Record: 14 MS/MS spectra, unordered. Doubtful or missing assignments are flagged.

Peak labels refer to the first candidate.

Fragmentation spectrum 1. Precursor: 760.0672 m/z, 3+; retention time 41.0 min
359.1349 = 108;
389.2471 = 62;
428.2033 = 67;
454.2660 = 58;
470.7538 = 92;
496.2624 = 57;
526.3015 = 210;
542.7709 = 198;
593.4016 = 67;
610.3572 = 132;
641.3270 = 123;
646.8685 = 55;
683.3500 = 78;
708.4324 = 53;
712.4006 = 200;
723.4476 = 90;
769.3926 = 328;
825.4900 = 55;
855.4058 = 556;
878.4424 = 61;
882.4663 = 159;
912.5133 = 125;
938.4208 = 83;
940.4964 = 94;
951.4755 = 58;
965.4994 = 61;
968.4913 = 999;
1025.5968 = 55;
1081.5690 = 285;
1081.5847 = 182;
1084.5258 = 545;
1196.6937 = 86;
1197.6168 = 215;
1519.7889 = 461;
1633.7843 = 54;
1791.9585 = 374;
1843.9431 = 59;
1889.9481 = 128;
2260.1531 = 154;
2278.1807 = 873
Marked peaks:
| m/z | ion |
|---|---|
| 389.2471 | y3 |
| 526.3015 | y4 |
| 641.3270 | y5 |
| 769.3926 | y6 |
| 882.4663 | y7 |
| 1084.5258 | y9 |
| 542.7709 | y9++ |
| 1197.6168 | y10 |
| 712.4006 | y12++ |
| 1791.9585 | y16 |
| 359.1349 | b3 |
| 683.3500 | b6 |
| 855.4058 | b8 |
| 428.2033 | b8++ |
| 968.4913 | b9 |
| 1081.5690 | b10 |
| 1889.9481 | b17 |
| 951.4755 | b9-NH3 |
| 940.4964 | a9 |
| 2278.1807 | precursor |
Peptide call: N[+0.9840]GWKPVGDLLIDSLQDHIEK - 0.95
Modifications: deamidation on N1
Monoisotopic mass: 2277.1641 Da
Precursor error: +6.9 ppm
Matched intensity: 74%

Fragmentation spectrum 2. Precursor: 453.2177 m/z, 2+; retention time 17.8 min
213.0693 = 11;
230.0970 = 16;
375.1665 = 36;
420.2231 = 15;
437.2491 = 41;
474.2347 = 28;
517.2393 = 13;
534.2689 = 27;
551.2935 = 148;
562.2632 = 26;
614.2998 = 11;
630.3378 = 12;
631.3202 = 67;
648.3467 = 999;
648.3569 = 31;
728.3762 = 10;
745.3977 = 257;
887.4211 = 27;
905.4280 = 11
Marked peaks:
| m/z | ion |
|---|---|
| 437.2491 | y3 |
| 551.2935 | y4 |
| 648.3467 | y5 |
| 745.3977 | y6 |
| 420.2231 | y3-NH3 |
| 534.2689 | y4-NH3 |
| 631.3202 | y5-NH3 |
| 728.3762 | y6-NH3 |
| 230.0970 | a2 |
| 905.4280 | precursor |
| 375.1665 | int PNY |
| 474.2347 | int PNYV |
Peptide call: C[+57.0215]PPNYVR - 0.99
Modifications: carbamidomethylation on C1
Monoisotopic mass: 904.4225 Da
Precursor error: -1.8 ppm
Matched intensity: 93%
Peptide ends: one end was not made by the enzyme

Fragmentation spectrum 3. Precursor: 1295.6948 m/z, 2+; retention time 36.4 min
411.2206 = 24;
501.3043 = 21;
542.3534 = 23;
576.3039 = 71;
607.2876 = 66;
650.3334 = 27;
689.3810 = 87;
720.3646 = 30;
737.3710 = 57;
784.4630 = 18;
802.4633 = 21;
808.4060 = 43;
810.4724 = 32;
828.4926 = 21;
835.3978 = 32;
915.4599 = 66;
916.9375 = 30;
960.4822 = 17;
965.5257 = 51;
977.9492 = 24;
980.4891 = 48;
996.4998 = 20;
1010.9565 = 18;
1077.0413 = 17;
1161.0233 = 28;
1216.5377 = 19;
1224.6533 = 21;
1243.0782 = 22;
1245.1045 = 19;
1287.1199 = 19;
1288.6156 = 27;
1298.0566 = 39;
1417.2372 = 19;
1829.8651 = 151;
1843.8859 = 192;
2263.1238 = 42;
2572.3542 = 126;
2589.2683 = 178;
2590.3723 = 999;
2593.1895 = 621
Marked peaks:
| m/z | ion |
|---|---|
| 689.3810 | y6 |
| 802.4633 | y7 |
| 965.5257 | y8 |
| 996.4998 | y17++ |
| 542.3534 | b5 |
| 810.4724 | b8-H2O |
| 2590.3723 | precursor |
Peptide call: IITITGTQDQIQNAQYLLQN[+0.9840]SVK - 0.80; else IITITGTQDQIQNAQYLLQ[+0.9840]NSVK - 0.10

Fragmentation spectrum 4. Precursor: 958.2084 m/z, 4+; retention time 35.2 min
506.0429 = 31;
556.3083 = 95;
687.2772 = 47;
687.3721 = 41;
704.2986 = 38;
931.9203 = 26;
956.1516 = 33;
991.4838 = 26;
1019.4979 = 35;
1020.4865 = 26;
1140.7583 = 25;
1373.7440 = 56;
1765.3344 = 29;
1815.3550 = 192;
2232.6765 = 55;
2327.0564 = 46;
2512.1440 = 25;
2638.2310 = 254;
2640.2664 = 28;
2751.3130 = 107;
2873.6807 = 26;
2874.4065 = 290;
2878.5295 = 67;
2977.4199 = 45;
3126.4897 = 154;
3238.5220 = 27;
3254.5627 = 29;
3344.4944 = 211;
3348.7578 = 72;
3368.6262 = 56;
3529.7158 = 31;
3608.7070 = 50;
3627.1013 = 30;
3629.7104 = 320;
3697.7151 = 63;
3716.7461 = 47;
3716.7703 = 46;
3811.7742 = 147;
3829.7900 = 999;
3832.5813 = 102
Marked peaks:
| m/z | ion |
|---|---|
| 556.3083 | y5 |
| 1019.4979 | y9 |
| 2638.2310 | y26 |
| 2751.3130 | y27 |
| 3126.4897 | y30 |
| 3254.5627 | y31 |
| 3368.6262 | y32 |
| 704.2986 | b7 |
| 2512.1440 | b26 |
| 3697.7151 | y35-H2O |
| 687.2772 | b7-NH3 |
| 3829.7900 | precursor |
Peptide call: GGSPYNQFDIIPGDTLGGHTGPAGDSWLPAKS[+79.9663]PPTNK - 0.55

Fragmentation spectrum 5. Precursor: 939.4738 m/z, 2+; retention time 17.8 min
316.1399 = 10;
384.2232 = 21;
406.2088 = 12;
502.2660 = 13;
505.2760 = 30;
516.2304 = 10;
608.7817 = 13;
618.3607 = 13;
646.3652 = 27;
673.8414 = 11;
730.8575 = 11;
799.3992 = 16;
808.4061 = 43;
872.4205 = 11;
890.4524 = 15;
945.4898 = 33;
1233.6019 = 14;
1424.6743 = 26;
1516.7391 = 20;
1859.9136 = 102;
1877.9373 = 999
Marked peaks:
| m/z | ion |
|---|---|
| 890.4524 | y7 |
| 1516.7391 | y14 |
| 808.4061 | y15++ |
| 646.3652 | b6 |
| 799.3992 | b8-H2O |
| 618.3607 | a6 |
| 1877.9373 | precursor |
Peptide call: VYVGNLGNNGN[+0.9840]KTELER - 0.55; else VYVGNLGNN[+0.9840]GNKTELER - 0.15

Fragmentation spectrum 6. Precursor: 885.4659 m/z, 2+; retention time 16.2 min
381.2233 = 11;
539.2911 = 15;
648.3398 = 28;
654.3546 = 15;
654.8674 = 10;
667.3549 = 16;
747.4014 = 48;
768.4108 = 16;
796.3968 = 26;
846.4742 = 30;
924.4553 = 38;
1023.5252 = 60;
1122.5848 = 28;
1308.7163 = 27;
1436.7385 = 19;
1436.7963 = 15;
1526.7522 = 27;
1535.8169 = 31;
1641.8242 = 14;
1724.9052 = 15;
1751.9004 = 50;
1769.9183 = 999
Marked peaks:
| m/z | ion |
|---|---|
| 381.2233 | y3 |
| 539.2911 | y5 |
| 667.3549 | y6 |
| 796.3968 | y7 |
| 924.4553 | y8 |
| 1023.5252 | y9 |
| 1122.5848 | y10 |
| 654.3546 | y11++ |
| 1436.7385 | y12 |
| 1535.8169 | y13 |
| 768.4108 | y13++ |
| 648.3398 | b5 |
| 747.4014 | b6 |
| 846.4742 | b7 |
| 1526.7522 | b13 |
| 1769.9183 | precursor |
Peptide call: SFVEK[+57.0215]VVQEQGTHPK - 0.70

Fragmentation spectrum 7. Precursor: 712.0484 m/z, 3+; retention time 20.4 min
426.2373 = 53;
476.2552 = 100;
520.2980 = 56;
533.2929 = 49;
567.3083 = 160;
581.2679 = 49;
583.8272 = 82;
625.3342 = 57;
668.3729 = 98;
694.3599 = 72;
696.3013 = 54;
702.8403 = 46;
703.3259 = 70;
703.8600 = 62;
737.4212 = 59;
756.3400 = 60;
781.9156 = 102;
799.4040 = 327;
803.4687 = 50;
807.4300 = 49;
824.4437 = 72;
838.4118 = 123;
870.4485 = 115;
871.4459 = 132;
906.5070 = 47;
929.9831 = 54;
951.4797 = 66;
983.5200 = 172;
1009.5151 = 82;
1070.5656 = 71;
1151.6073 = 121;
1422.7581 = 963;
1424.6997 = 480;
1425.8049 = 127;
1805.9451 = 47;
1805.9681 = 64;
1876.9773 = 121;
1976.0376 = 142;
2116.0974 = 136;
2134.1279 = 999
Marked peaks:
| m/z | ion |
|---|---|
| 625.3342 | y5 |
| 799.4040 | y7 |
| 870.4485 | y8 |
| 983.5200 | y9 |
| 1070.5656 | y10 |
| 781.9156 | y14++ |
| 1805.9451 | y16 |
| 1876.9773 | y17 |
| 1976.0376 | y18 |
| 838.4118 | b8 |
| 951.4797 | b9 |
| 476.2552 | b9++ |
| 1151.6073 | b11 |
| 668.3729 | b13++ |
| 1422.7581 | b14 |
| 694.3599 | y6-H2O |
| 929.9831 | y17-H2O++ |
| 567.3083 | b11-H2O++ |
| 2134.1279 | precursor |
Peptide call: SAVADKHELLSLASSNH[+57.0215]LGK - 0.65

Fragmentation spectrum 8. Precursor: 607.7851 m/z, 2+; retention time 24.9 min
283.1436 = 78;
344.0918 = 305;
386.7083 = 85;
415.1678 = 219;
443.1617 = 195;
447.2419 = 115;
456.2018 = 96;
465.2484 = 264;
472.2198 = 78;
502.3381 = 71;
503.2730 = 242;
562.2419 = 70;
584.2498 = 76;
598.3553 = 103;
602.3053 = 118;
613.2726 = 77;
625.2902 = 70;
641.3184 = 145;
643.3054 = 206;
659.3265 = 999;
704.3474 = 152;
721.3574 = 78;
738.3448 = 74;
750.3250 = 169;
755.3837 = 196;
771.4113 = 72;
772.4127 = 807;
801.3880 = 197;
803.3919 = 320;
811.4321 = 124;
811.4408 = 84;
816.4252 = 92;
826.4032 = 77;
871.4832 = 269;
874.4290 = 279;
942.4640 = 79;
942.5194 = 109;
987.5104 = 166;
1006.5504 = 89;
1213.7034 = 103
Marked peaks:
| m/z | ion |
|---|---|
| 465.2484 | y4 |
| 602.3053 | y5 |
| 659.3265 | y6 |
| 772.4127 | y7 |
| 386.7083 | y7++ |
| 871.4832 | y8 |
| 942.5194 | y9 |
| 344.0918 | b3 |
| 443.1617 | b4 |
| 613.2726 | b6 |
| 750.3250 | b7 |
| 755.3837 | y7-NH3 |
| 415.1678 | a4 |
| 456.2018 | int GHFN |
Peptide call: C[+39.9949]EAVIGHFNGK - 0.75

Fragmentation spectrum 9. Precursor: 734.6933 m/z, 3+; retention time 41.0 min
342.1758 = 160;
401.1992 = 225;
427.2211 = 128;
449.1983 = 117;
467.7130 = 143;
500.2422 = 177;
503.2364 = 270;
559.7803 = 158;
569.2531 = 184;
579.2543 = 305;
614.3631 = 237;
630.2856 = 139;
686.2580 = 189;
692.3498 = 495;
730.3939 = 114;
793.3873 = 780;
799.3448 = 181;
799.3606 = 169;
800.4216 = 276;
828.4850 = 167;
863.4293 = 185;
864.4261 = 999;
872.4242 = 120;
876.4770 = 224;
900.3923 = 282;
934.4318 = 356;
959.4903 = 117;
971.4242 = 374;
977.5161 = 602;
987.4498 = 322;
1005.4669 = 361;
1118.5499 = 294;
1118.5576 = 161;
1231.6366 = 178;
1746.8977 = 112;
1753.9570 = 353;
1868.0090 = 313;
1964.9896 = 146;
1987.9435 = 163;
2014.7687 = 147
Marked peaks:
| m/z | ion |
|---|---|
| 686.2580 | y5 |
| 799.3448 | y6 |
| 900.3923 | y7 |
| 971.4242 | y8 |
| 500.2422 | b5 |
| 934.4318 | b9 |
| 1005.4669 | b10 |
| 1118.5499 | b11 |
| 1231.6366 | b12 |
| 630.2856 | b6-NH3 |
| 987.4498 | b10-H2O |
Peptide call: TQGNVFATDAILATLM[+31.9898]SC[+57.0215]TR - 0.40

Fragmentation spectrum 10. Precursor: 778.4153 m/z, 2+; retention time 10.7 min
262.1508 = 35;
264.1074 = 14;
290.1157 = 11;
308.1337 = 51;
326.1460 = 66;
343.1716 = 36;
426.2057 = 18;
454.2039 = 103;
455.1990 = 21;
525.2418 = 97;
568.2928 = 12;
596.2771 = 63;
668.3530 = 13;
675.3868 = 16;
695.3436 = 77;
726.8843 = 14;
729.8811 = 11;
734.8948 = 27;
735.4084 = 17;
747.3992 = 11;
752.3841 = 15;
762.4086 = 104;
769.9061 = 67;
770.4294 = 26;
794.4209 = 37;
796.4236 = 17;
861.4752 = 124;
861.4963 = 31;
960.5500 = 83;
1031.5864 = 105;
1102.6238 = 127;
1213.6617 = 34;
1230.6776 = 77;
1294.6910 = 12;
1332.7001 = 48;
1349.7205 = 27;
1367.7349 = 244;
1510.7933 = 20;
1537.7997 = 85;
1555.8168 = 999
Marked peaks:
| m/z | ion |
|---|---|
| 262.1508 | y2 |
| 675.3868 | y5 |
| 762.4086 | y6 |
| 861.4752 | y7 |
| 960.5500 | y8 |
| 1031.5864 | y9 |
| 1102.6238 | y10 |
| 1230.6776 | y11 |
| 1367.7349 | y12 |
| 734.8948 | y13++ |
| 326.1460 | b3 |
| 454.2039 | b4 |
| 525.2418 | b5 |
| 596.2771 | b6 |
| 695.3436 | b7 |
| 794.4209 | b8 |
| 1294.6910 | b12 |
| 1213.6617 | y11-NH3 |
| 1349.7205 | y12-H2O |
| 308.1337 | b3-H2O |
| 769.9061 | precursor-NH3++ |
| 1555.8168 | precursor |
Peptide call: STHQAAVVSK[+57.0215]IDSR - 0.50; else STHQAAVVSKID[+57.0215]SR - 0.20

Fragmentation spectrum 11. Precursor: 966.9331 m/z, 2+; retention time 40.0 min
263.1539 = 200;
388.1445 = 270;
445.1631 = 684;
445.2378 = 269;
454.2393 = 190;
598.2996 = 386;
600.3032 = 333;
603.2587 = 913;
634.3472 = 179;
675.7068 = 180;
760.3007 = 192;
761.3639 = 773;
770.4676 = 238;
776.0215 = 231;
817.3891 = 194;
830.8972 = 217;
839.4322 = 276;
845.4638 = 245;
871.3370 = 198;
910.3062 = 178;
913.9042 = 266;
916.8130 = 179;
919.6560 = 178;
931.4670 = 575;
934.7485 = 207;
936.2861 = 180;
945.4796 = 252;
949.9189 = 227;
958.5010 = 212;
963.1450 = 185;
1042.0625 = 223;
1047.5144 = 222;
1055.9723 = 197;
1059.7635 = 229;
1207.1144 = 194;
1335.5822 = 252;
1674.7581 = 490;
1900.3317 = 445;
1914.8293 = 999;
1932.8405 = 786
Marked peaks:
| m/z | ion |
|---|---|
| 598.2996 | y4 |
| 761.3639 | y5 |
| 931.4670 | y7 |
| 1674.7581 | y13 |
| 388.1445 | b3 |
| 445.1631 | b4 |
| 760.3007 | b6 |
| 1335.5822 | b11 |
| 871.3370 | b7-NH3 |
Peptide call: [+57.0215]-NSEGWEQNGLYEFFR - 0.75

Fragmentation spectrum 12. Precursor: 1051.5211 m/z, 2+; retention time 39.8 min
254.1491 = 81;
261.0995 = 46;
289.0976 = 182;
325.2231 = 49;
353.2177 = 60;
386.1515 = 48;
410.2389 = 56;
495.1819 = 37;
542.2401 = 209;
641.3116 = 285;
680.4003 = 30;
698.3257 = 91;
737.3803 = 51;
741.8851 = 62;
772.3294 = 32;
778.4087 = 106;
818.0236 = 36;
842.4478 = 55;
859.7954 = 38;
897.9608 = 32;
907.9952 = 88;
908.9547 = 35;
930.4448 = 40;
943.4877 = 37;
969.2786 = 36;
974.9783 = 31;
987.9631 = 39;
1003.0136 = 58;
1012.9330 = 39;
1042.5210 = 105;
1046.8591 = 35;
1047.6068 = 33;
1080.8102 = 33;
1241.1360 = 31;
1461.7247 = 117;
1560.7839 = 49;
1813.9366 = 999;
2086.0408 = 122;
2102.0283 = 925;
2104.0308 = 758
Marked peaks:
| m/z | ion |
|---|---|
| 778.4087 | y6 |
| 1461.7247 | y13 |
| 1560.7839 | y14 |
| 1813.9366 | y17 |
| 289.0976 | b2 |
| 386.1515 | b3 |
| 542.2401 | b5 |
| 641.3116 | b6 |
| 698.3257 | b7 |
| 261.0995 | a2 |
| 1042.5210 | precursor-H2O++ |
| 2102.0283 | precursor |
| 254.1491 | int PGV |
| 353.2177 | int PGVV |
| 410.2389 | int PGVVG |
Peptide call: [+57.0215]-C[+57.0215]APGVVGPTEADIDFDIIR - 0.40

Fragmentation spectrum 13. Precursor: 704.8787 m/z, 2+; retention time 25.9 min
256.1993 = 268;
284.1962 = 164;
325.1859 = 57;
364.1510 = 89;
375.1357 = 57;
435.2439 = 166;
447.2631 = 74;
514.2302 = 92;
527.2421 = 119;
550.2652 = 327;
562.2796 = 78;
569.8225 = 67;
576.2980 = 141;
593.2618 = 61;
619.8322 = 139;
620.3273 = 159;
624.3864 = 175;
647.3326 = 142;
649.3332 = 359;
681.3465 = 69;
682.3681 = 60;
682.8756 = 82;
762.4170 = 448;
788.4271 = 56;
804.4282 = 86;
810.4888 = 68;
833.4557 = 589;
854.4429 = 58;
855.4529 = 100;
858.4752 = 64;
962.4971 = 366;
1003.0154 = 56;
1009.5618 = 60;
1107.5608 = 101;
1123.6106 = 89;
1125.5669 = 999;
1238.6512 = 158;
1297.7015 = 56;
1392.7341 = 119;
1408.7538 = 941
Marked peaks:
| m/z | ion |
|---|---|
| 435.2439 | y3 |
| 550.2652 | y4 |
| 649.3332 | y5 |
| 762.4170 | y6 |
| 833.4557 | y7 |
| 962.4971 | y8 |
| 1125.5669 | y9 |
| 1238.6512 | y10 |
| 619.8322 | y10++ |
| 284.1962 | b2 |
| 447.2631 | b3 |
| 576.2980 | b4 |
| 647.3326 | b5 |
| 1107.5608 | y9-H2O |
| 256.1993 | a2 |
| 1408.7538 | precursor |
| 364.1510 | int YEA |
| 375.1357 | int VDC[+57.0215] |
Peptide call: [+57.0215]-LLYEALVDC[+57.0215]KK - 0.85
Modifications: carbamidomethylation on the N-terminus and carbamidomethylation on C9
Monoisotopic mass: 1407.7432 Da
Precursor error: -0.2 ppm
Matched intensity: 75%

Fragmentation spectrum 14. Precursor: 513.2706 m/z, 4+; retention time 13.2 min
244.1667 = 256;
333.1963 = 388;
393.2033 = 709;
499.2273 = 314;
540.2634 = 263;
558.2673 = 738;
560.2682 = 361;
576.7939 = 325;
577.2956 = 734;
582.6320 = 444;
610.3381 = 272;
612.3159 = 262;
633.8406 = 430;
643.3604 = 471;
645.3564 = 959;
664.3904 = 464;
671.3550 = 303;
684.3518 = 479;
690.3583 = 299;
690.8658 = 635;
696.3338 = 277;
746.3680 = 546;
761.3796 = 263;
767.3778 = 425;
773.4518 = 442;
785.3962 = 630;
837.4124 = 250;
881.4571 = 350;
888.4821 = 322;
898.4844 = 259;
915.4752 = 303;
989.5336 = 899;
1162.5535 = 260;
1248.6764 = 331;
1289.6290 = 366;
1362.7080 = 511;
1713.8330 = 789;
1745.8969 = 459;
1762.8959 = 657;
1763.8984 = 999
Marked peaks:
| m/z | ion |
|---|---|
| 244.1667 | y2 |
| 645.3564 | y6 |
| 773.4518 | y7 |
| 888.4821 | y8 |
| 989.5336 | y9 |
| 576.7939 | y10++ |
| 690.3583 | y12++ |
| 558.2673 | b5 |
| 671.3550 | b6 |
| 785.3962 | b7 |
| 393.2033 | b7++ |
| 898.4844 | b8 |
| 560.2682 | b15+++ |
| 1362.7080 | y12-NH3 |
| 540.2634 | b5-H2O |
| 767.3778 | b7-H2O |
| 881.4571 | b8-NH3 |
| 643.3604 | a6 |
Peptide call: [+43.0058]-TGKPMINLYTDKDTGKPK - 0.40

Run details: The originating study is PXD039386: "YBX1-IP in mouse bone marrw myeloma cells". Sample from Mus musculus. Sample details: material: bone marrow myeloma cells; treatment: immunoprecipitation with anti-YBX1 antibody; extract: YBX1 immunoprecipitate, in-gel trypsin digest. Digested with trypsin. Mass spectrometer Q Exactive HF, fragmentation CID.